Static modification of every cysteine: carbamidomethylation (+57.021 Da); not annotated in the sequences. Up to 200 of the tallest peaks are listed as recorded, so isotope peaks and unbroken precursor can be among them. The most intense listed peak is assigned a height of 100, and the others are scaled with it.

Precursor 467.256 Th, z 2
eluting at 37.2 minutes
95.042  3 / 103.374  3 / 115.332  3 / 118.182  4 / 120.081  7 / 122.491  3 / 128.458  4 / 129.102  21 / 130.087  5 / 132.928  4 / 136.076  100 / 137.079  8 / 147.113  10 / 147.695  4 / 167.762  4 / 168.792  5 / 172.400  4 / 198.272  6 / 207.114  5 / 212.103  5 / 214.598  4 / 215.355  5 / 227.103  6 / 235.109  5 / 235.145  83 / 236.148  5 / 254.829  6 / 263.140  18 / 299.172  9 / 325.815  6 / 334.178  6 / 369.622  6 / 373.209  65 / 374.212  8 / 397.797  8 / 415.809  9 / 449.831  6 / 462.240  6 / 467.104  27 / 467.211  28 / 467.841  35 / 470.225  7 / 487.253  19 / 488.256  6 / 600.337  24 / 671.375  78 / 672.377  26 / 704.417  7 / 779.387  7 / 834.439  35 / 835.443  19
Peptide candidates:
1. VYAINPEK - high, 99%
Modifications: none; Formula: C43H68N10O13; Bond coverage: 6 of 7; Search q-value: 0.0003; Organism: Plasmodium berghei; Observed mass: 932.497 Da
Ion assignments:
129.102	y1-H2O
130.087	y1-NH3
136.076	imm. Y
137.079	imm. Y+i
147.113	y1
207.114	int YA-CO
212.103	int NP
227.103	int PE
235.109	int YA
235.145	a2
236.148	a2+i
263.140	b2
299.172	int AIN
334.178	b3
373.209	y3
374.212	y3+i
462.240	int YAIN
470.225	y4-NH3
487.253	y4
488.256	y4+i
600.337	y5
671.375	y6
672.377	y6+i
834.439	y7
835.443	y7+i

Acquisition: Derived from Plasmodium berghei ANKA. Sample conditions: strain: ANKA. The enzyme used for digestion was trypsin. Analysis was carried out on Orbitrap Fusion Lumos.